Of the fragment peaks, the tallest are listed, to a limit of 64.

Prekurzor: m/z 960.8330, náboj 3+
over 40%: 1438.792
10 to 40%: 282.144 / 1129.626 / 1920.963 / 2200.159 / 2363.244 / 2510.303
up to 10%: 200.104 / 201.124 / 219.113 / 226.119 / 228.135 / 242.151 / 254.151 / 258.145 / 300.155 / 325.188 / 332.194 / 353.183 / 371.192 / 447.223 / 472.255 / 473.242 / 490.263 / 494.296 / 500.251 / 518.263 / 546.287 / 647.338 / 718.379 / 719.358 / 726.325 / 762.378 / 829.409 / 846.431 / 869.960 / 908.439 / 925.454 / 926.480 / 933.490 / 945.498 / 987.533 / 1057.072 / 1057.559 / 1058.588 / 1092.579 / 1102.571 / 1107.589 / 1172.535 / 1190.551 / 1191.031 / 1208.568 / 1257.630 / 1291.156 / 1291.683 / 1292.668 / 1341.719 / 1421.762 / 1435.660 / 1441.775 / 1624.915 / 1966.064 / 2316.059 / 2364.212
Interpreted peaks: 332.19 y3; 447.22 y4; 546.29 y5; 647.34 y6; 718.38 y7; 846.43 y8; 945.50 y9; 1058.59 y10; 1341.72 y13; 1438.79 y14; 869.96 y17 2+; 1966.06 y19; 1057.07 y20 2+; 2200.16 y21; 2363.24 y22; 2510.30 y23; 1291.16 y24 2+; 300.16 b3; 371.19 b4; 518.26 b5; 201.12 y2-NH3; 829.41 y8-NH3; 1421.76 y14-NH3; 282.14 b3-H2O; 353.18 b4-H2O; 500.25 b5-H2O; 490.26 a5; 200.10 internal QA; 219.11 internal AF; 228.14 internal NL; 242.15 internal GIA; 494.30 internal PPSVL
Best hit: EGIAFYSFNLDGKPPSVLVQATVDNAK
How sure: firm, 99%
Modifications: none
Molecular formula: C131H202N32O41
Calculated mass: 2879.4705 Da
Bonds covered: 17 of 26
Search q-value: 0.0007
From protein: Complement C4-B (c4b, A0AB13A3K7)
Location: 412-438
Measured neutral mass: 2879.477 Da

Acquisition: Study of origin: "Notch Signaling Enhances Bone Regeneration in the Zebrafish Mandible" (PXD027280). The sample analysed here came from Danio rerio. Experimental condition: material: regenerating mandible tissue. Digest: trypsin. The mass spectrometer was Q Exactive HF. These are deconvoluted peaks, so an ion of higher charge, the precursor included, can appear at its 1+ m/z.